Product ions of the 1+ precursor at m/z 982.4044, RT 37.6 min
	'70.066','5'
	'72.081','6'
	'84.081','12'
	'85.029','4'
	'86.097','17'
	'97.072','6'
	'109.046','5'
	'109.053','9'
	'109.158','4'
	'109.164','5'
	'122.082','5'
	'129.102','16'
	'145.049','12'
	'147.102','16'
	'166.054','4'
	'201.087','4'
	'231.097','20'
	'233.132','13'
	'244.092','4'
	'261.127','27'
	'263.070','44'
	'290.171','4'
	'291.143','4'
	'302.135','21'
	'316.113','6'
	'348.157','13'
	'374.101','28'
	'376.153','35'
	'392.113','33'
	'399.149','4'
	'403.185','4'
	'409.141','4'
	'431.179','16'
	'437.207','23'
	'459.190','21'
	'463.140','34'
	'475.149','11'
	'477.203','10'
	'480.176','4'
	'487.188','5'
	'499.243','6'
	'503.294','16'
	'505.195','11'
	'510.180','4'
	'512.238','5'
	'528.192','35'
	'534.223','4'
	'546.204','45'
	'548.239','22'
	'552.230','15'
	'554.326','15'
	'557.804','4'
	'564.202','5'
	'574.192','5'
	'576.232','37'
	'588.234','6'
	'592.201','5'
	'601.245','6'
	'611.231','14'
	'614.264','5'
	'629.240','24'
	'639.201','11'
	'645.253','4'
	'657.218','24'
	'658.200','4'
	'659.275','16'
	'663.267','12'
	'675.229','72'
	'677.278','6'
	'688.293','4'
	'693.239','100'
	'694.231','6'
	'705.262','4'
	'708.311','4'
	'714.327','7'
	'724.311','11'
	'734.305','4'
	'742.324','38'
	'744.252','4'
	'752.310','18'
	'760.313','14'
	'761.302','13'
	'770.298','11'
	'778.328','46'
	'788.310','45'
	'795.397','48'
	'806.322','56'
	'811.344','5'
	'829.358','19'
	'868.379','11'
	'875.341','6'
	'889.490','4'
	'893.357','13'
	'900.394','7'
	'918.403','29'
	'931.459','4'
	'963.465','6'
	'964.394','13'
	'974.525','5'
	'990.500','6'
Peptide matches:
* TEAEDM(ox)ISA (prob. 0.99)
PTMs: oxidation on M6; Elemental formula: C38H63N9O19S; Calculated mass: 981.3961 Da; Mass error: +1.0 ppm; Intensity explained: 54%; Observed mass: 981.397 Da
Peak assignments: 290.171 = y3 | 437.207 = y4 | 552.230 = y5 | 752.310 = y7 | 231.097 = b2 | 302.135 = b3 | 431.179 = b4 | 546.204 = b5 | 693.239 = b6 | 806.322 = b7 | 893.357 = b8 | 534.223 = y5-H2O | 663.267 = y6-H2O | 734.305 = y7-H2O | 528.192 = b5-H2O | 629.240 = b6-CH4SO | 675.229 = b6-H2O | 742.324 = b7-CH4SO | 788.310 = b7-H2O | 829.358 = b8-CH4SO | 875.341 = b8-H2O | 403.185 = a4 | 778.328 = a7 | 918.403 = parent-CH4SO | 964.394 = parent-H2O | 316.113 = int(AED) | 348.157 = int(M(ox)IS) | 374.101 = int(EDM(ox)-H2O) | 376.153 = int(DM(ox)I) | 392.113 = int(EDM(ox)) | 505.195 = int(EDM(ox)I) | 86.097 = imm(L/I)

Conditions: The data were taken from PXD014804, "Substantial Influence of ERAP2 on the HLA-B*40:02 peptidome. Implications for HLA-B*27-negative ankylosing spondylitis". Sampled organism(s): Homo sapiens. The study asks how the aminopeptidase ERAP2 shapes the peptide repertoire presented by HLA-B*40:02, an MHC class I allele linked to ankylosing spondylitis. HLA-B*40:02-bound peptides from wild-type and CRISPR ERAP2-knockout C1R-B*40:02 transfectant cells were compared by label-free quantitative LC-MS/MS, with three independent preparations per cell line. Sample details: strain: HMy2.C1R transfected with HLA-B*40:02; material: B lymphoblastoid cells; extract: HLA class I-bound peptides (W6/32 immunoaffinity, acid elution). The peptides were not produced by a protease digestion step. These are HCD spectra acquired on Q Exactive.